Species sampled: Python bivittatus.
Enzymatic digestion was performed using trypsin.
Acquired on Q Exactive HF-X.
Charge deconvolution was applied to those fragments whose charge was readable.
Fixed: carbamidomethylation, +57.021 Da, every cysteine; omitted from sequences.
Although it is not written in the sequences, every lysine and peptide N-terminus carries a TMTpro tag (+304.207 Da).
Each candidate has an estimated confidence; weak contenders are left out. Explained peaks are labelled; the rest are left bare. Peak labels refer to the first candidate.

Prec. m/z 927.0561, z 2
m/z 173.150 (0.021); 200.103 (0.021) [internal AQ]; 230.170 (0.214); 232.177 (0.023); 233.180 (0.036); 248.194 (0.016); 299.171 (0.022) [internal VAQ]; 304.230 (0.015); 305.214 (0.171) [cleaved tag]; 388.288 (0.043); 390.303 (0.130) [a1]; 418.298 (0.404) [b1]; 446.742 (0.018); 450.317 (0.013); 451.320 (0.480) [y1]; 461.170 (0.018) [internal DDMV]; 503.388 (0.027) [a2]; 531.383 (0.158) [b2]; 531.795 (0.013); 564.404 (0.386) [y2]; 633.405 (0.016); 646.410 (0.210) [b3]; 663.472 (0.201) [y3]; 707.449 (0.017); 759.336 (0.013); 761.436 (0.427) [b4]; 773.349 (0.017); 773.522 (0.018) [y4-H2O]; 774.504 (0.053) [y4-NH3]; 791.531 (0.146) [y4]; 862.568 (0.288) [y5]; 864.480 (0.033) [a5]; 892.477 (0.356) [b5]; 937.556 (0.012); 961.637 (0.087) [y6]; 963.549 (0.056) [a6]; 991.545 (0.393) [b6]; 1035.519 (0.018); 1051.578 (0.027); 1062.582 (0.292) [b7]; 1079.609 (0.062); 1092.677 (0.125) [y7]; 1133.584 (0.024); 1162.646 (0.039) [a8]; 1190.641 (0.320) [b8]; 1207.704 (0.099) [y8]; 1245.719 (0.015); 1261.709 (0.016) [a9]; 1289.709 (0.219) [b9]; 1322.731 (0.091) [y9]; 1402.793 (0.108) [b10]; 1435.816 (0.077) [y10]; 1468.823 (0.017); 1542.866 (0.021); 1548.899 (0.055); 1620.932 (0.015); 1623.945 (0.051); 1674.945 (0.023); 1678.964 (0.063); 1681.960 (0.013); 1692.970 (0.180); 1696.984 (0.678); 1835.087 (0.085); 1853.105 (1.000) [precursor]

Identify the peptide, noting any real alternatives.
#1 LIDDMVAQVLK, probability 99%

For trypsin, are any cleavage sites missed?
None.